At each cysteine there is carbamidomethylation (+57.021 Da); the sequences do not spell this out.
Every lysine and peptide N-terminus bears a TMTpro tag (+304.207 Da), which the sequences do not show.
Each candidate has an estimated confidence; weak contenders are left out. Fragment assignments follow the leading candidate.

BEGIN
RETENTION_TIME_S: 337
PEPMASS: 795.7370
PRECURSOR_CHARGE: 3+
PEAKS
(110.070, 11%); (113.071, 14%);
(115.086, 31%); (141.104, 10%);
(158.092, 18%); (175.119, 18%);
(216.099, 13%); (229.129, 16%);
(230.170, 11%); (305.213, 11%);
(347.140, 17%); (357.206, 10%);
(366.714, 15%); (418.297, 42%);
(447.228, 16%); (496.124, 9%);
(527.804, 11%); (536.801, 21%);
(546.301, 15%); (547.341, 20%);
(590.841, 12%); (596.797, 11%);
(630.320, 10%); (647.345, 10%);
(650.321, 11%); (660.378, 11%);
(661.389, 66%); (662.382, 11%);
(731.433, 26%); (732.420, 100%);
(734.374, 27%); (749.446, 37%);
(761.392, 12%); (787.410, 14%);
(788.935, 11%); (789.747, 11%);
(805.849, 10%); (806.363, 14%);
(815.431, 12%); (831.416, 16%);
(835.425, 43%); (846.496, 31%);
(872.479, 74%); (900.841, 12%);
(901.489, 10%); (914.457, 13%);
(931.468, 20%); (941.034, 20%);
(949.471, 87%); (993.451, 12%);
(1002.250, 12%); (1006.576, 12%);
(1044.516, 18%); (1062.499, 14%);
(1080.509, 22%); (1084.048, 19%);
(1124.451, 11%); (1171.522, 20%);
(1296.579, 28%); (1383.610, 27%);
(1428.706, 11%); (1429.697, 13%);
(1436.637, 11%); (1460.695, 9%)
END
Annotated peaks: 175.119 y1, 447.228 y4, 546.301 y5, 647.345 y6, 734.374 y7, 835.425 y8, 949.471 y9, 1080.509 y10, 1296.579 y12, 1383.610 y13, 418.297 b1, 547.341 b2, 661.389 b3, 732.420 b4, 158.092 y1-NH3, 229.129 y2-NH3, 630.320 y6-NH3, 931.468 y9-H2O, 1062.499 y10-H2O, 872.479 b5-NH3, 536.801 b7-NH3^2+, 216.099 internal NT, 347.140 internal MNT, 305.213 tag ion
First choice: LENAR(+0.98)LSSEMNTSTVNSAR
Conf.: probable, 90%
Modified residues: citrullination on R5; Theoretical neutral mass: 2384.1926 Da; Share of listed intensity explained: 56%; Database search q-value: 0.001; Protein: Lamin-B1 (LMNB1, P20700); Measured neutral mass: 2384.189 Da

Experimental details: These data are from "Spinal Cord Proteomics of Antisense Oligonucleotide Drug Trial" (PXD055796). Organism: Homo sapiens. The sample: run type: fraction series; material: spinal cord tissue; extract: high-pH reversed-phase peptide fraction; fraction: 62. Digestion was done with trypsin. The spectra come from Orbitrap Astral, and fragmentation was by HCD.